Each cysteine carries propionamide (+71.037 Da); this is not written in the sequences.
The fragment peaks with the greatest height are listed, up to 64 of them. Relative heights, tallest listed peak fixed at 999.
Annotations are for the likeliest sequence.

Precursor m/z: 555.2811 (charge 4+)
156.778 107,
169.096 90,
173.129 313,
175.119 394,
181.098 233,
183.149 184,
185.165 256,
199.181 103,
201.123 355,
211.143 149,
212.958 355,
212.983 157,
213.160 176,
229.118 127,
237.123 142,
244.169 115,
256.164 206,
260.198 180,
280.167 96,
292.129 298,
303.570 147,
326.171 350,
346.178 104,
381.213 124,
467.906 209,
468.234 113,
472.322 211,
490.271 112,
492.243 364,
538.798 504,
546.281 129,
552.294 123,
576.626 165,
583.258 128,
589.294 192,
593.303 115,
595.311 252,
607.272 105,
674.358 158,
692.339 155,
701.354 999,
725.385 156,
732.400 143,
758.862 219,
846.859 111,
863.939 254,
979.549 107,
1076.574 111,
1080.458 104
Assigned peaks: [(173.13, "a2"), (201.12, "b2"), (260.20, "y2"), (326.17, "int. PLD"), (346.18, "b3-H2O"), (467.91, "y12³⁺"), (492.24, "b4"), (589.29, "b5"), (595.31, "y10²⁺"), (692.34, "y12-H2O²⁺"), (701.35, "y12²⁺"), (758.86, "y13²⁺"), (863.94, "y15²⁺")]
Candidate: VTYQPLDPDSHDKDLSFIK
Confidence: highly likely, 90%
Formula: C100H152N24O33
Calculated monoisotopic mass: 2217.0954 Da
Mass error: -0.0 ppm
Share of listed intensity explained: 39%
Cleavages seen: 7 of 18
Source protein: 6-phosphofructo-2-kinase/fructose-2,6-bisphosphatase 2 (PFKFB2, P26285)
Taxon: Bos taurus
Observed mass: 2217.095 Da

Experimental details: The sample under study is from Bos taurus. Recorded for this sample: strain: German Holstein; material: kidney cortex and medulla; medium: total mixed ration, 15% crude protein. The digesting enzyme was trypsin. For these measurements the instrument was Q Exactive HF.